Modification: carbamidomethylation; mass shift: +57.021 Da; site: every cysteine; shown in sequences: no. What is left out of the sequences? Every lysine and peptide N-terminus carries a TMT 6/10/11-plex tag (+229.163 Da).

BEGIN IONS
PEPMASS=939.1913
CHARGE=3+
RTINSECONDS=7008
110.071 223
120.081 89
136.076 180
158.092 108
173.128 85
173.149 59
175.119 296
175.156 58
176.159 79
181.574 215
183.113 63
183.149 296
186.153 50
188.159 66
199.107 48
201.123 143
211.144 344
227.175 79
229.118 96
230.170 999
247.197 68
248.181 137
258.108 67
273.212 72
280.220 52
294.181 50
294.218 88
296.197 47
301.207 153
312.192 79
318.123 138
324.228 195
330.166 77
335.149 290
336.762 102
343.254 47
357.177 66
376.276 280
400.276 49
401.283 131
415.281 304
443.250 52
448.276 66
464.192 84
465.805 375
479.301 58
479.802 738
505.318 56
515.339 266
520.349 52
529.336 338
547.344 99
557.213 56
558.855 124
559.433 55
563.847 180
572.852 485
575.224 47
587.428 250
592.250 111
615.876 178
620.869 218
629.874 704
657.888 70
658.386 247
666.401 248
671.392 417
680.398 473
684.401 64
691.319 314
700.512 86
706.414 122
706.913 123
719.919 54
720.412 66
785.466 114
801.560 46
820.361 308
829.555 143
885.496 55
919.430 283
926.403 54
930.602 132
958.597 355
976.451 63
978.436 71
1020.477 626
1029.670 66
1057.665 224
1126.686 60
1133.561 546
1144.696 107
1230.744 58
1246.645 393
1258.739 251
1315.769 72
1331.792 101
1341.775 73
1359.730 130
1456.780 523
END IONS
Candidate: KIEEVSNTPLLLTVEVQECR, probability 99%
Modified residues: only the fixed ones
Chemical formula: C117[13C]8H213N29[15N]2O39S
Calculated monoisotopic mass: 2814.5567 Da
Precursor mass error: -1.6 ppm
Share of listed intensity explained: 73%
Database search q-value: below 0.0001
Protein match: Testis-expressed protein 2 (Tex2, Q6ZPJ0)
Location: 1013-1032
Taxon: Mus musculus
Precursor neutral mass: 2814.552 Da
Order taken from the database: none
Peaks accounted for:
mz,ion
230.170,cleaved tag
479.802,b4++
629.874,b7++
1020.477,y8
1133.561,y9
1456.780,y12
572.852,b6++
680.398,b8++
671.392,b8-H2O++
1246.645,y10
958.597,b4
211.144,int(PL)
529.336,b5++
691.319,y5
820.361,y6
415.281,b3++
175.119,y1
183.149,int(PL-CO)
335.149,y2
919.430,y7
1258.739,b7
587.428,b1
1057.665,b5
620.869,b7-H2O++
324.228,int(PLL)
563.847,b6-H2O++
201.123,int(TV)
829.555,b3
318.123,y2-NH3
930.602,a4
1359.730,y11
785.466,b10++
592.250,y4
158.092,y1-NH3
1144.696,b6
229.118,int(EV)
294.218,b1++
700.512,b2
173.128,int(TV-CO)
464.192,y3
227.175,int(LL)
312.192,int(TPL)
330.166,int(TVE)
1341.775,b8-H2O
258.108,int(QE)
1029.670,a5
720.412,b9-NH3++
357.177,int(EVQ)
183.113,int(TV-H2O)
1126.686,b6-H2O
1230.744,a7
559.433,a1
719.919,b9-H2O++
443.250,int(LTVE)
294.181,int(TPL-H2O)
199.107,int(TP)
575.224,y4-NH3
801.560,a3

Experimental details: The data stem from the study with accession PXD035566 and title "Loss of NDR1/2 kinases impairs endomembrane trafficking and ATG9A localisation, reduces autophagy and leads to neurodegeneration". Sample origin: Mus musculus. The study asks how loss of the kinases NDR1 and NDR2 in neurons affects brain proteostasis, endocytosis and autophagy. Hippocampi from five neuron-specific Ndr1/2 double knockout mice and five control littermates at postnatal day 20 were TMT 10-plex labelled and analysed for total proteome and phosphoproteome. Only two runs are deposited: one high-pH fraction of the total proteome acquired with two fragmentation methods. Sample details: strain: C57BL/6J background; material: hippocampus; time: postnatal day 20; extract: total proteome (phospho-enrichment flow-through), high-pH reversed-phase fraction; tmt mix: 5 control and 5 Ndr1/2 double knockout hippocampi; fraction: high-pH fraction 4. The digestion used trypsin. Instrument: Orbitrap Eclipse, HCD.